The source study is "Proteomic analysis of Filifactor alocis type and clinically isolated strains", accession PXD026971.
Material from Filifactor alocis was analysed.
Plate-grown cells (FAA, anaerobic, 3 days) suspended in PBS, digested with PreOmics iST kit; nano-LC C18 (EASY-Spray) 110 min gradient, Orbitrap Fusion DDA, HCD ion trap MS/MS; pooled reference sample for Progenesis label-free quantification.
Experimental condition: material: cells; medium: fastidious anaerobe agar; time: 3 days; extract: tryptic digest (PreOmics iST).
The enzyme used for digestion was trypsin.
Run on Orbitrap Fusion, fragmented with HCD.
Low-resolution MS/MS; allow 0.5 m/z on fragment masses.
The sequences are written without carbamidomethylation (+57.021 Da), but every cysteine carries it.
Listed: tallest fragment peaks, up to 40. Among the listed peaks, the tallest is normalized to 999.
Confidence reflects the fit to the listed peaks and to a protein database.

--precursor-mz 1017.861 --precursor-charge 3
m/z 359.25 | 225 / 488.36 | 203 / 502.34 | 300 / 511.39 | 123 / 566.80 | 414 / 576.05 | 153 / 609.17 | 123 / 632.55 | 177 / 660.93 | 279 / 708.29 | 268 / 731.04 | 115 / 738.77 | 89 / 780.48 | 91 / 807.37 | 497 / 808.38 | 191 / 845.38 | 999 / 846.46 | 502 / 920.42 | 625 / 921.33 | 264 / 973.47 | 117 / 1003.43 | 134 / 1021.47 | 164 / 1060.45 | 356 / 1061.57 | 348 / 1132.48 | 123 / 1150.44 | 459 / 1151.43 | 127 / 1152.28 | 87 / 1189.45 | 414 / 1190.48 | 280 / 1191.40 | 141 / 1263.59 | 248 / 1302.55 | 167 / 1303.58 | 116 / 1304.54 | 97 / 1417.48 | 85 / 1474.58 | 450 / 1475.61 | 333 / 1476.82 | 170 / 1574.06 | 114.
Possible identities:
1. HNELDVVITEIGGTVGDIESQPFLEAIR: 99%
PTMs: none
Chemical formula: C134H215N35O46
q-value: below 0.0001
Source protein: CTP synthase (pyrG, D6GSP4)
Residues: 132-159
Taxon: Filifactor alocis
Peaks accounted for:
m/z 359.25 | 225 <y3> / 488.36 | 203 <y4> / 502.34 | 300 <n/a> / 511.39 | 123 <b9²⁺> / 566.80 | 414 <n/a> / 576.05 | 153 <b10²⁺> / 609.17 | 123 <b5> / 632.55 | 177 <b11²⁺> / 660.93 | 279 <b12²⁺> / 708.29 | 268 <b6> / 731.04 | 115 <b14-H2O²⁺> / 738.77 | 89 <n/a> / 780.48 | 91 <b15-H2O²⁺> / 807.37 | 497 <b7> / 808.38 | 191 <b7 iso1> / 845.38 | 999 <y7> / 846.46 | 502 <y7 iso1> / 920.42 | 625 <b8> / 921.33 | 264 <b8 iso1> / 973.47 | 117 <y8> / 1003.43 | 134 <b9-H2O> / 1021.47 | 164 <b9> / 1060.45 | 356 <y9> / 1061.57 | 348 <n/a> / 1132.48 | 123 <b10-H2O> / 1150.44 | 459 <b10> / 1151.43 | 127 <b10 iso1> / 1152.28 | 87 <n/a> / 1189.45 | 414 <y10> / 1190.48 | 280 <y10 iso1> / 1191.40 | 141 <n/a> / 1263.59 | 248 <b11> / 1302.55 | 167 <y11> / 1303.58 | 116 <y11 iso1> / 1304.54 | 97 <n/a> / 1417.48 | 85 <y12> / 1474.58 | 450 <y13> / 1475.61 | 333 <y13 iso1> / 1476.82 | 170 <n/a> / 1574.06 | 114 <n/a>.